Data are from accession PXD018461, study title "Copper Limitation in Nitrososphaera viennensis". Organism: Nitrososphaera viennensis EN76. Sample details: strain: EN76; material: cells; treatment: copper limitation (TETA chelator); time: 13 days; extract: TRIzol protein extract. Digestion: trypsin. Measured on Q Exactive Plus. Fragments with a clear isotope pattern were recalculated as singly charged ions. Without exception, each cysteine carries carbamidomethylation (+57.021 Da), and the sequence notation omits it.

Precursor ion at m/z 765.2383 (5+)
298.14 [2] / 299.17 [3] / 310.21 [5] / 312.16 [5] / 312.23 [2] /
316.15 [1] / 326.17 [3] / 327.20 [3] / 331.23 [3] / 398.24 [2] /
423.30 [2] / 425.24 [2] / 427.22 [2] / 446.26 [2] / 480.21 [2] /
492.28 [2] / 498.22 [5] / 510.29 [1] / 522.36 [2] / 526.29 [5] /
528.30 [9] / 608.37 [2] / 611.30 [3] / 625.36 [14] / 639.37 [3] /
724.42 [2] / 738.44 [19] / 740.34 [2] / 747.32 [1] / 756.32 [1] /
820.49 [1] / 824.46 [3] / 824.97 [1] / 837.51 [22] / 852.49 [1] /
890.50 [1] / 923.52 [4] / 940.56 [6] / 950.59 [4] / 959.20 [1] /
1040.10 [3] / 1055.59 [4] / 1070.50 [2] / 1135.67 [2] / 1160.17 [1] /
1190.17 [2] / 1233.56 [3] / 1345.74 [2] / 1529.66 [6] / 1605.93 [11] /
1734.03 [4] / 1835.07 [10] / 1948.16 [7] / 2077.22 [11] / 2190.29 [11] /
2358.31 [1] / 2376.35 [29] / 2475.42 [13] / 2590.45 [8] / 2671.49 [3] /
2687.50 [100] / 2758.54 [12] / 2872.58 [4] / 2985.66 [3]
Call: IVVTDPIVLNAPDVGEIEITKPINLIDKTHKDLAK, probability 99%
Mods: none
Formula: C173H293N43O53
Precursor mass error: -0.1 ppm
Intensity explained: 86%
Bond coverage: 22 of 34
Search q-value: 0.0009
Protein's organism: Nitrososphaera viennensis
Observed mass: 3821.155 Da
Order not shown by the fragments: I1-V3, T4-D5, P22-I26, K28-K31, L33-K35
Fragment ions: internal-VTD-H2O at 298.14; internal-LNA at 299.17; internal-PIV at 310.21; internal-PDV at 312.16; b3 at 312.23; internal-VTD at 316.15; internal-DPI at 326.17; internal-VLN at 327.20; y3 at 331.23; internal-VLNA at 398.24; internal-PIVL at 423.30; internal-DPIV at 425.24; internal-TDPI at 427.22; y4 at 446.26; internal-PDVGE at 498.22; b5-H2O at 510.29; b5 at 528.30; internal-PIVLNA at 608.37; internal-PDVGEI at 611.30; b6 at 625.36; b7 at 738.44; b8 at 837.51; y8 at 940.56; b9 at 950.59; y9 at 1055.59; b11 at 1135.67; y20++ at 1160.17; y14 at 1605.93; y15 at 1734.03; y16 at 1835.07; y17 at 1948.16; y18 at 2077.22; y19 at 2190.29; y21 at 2376.35; y22 at 2475.42; y23 at 2590.45; y24 at 2687.50; y25 at 2758.54; y26 at 2872.58; y27 at 2985.66